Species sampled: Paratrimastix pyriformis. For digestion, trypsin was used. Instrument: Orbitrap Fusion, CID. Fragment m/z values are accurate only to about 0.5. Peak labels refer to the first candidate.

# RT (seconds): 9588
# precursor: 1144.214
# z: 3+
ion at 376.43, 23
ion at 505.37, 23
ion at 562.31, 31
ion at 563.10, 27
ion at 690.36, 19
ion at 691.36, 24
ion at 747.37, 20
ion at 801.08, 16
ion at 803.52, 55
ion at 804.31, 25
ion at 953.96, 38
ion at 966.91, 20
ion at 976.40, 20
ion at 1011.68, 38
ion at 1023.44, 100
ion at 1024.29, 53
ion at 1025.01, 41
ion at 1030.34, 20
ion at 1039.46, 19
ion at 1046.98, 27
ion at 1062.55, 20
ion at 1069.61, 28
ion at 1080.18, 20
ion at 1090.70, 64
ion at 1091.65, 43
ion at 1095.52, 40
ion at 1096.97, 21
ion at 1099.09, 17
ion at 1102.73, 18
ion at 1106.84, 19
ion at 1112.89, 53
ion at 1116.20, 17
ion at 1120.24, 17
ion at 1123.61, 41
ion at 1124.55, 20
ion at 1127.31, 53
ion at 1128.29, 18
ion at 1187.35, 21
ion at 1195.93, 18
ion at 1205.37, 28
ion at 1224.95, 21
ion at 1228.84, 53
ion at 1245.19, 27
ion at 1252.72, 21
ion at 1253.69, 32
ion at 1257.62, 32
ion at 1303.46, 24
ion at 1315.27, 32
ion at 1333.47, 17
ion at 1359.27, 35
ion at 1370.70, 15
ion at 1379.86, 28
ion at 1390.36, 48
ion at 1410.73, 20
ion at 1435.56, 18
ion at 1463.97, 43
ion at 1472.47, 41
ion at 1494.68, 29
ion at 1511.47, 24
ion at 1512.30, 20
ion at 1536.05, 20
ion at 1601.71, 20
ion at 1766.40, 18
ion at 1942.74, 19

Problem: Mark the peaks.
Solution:
y(1) +K[+229.1629]: 376.43
y(2) +E: 505.37
y(3) +G: 562.31
y(4) +Q: 690.36
y(5) +L: 803.52
y(7) +GY: 1023.44
y(10) +WAV: 1379.86
y(11)^2 +N: 747.37
y(17)^2: 953.96
y(18)^2 +D: 1011.68
y(20)^2 +GT: 1090.70
b(8): 976.40
b(9) +F: 1123.61
b(27)^2: 1435.56
b(28)^2 +G: 1463.97
y(7) 13C: 1024.29
b(9) 13C: 1124.55

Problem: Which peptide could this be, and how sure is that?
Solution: NLFNPENFFQGTDGGGAGNNWAVGYLQGEK[+229.1629] (firm, 99%)

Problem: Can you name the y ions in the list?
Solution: y1, y2, y3, y4, y5, y7, y10, y11, y17, y18 and y20.

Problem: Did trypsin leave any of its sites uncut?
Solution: Count: 0.

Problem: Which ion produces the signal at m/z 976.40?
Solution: The signal at m/z 976.40 corresponds to b(8), namely the first 8 residues (NLFNPENF), charge 1+.